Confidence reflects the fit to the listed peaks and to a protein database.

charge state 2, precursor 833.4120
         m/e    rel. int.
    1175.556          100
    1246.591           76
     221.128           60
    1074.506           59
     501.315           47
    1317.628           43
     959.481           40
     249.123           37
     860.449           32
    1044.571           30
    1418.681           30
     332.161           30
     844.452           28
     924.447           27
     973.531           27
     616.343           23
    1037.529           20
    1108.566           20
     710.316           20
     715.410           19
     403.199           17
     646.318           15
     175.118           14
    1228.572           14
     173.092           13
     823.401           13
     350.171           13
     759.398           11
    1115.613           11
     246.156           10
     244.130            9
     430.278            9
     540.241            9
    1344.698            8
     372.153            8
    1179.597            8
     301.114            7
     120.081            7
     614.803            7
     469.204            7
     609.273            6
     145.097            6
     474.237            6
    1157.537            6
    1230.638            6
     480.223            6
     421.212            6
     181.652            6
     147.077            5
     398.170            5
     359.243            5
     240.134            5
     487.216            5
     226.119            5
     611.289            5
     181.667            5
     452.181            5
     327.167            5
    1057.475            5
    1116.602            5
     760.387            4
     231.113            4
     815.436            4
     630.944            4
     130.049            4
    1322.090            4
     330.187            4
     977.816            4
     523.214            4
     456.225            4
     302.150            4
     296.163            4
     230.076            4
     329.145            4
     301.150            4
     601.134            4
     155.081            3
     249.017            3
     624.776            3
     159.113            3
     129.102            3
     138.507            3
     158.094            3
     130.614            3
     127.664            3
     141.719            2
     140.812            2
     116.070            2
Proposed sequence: ASVNDAALTITESAM[Oxidation]R
ID confidence: 0.90
Modified residues: oxidation on M15
Chemical formula: C67H116N20O27S
Calculated mass: 1664.8039 Da
Error: +3.3 ppm
Bond coverage: 9 of 15
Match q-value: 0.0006
Source protein: Possible acyl-CoA dehydrogenase FadE16 (fadE16, O53926)
Position in protein: 311-326
Identified fragments:
175.118	y(1)
480.223	y(4)
609.273	y(5)
710.316	y(6)
823.401	y(7)
924.447	y(8)
1037.529	y(9)
1108.566	y(10)
1179.597	y(11)
487.216	b(5)
158.094	y(1)-NH3
646.318	y(6)-CH4SO
759.398	y(7)-CH4SO
860.449	y(8)-CH4SO
973.531	y(9)-CH4SO
1044.571	y(10)-CH4SO
1115.613	y(11)-CH4SO
1230.638	y(12)-CH4SO
240.134	b(3)-H2O
469.204	b(5)-H2O
540.241	b(6)-H2O

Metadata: The biological source of the sample is Mycobacterium tuberculosis H37Rv. Cleavage enzyme: trypsin. The mass spectrometer used for acquisition was Orbitrap Eclipse.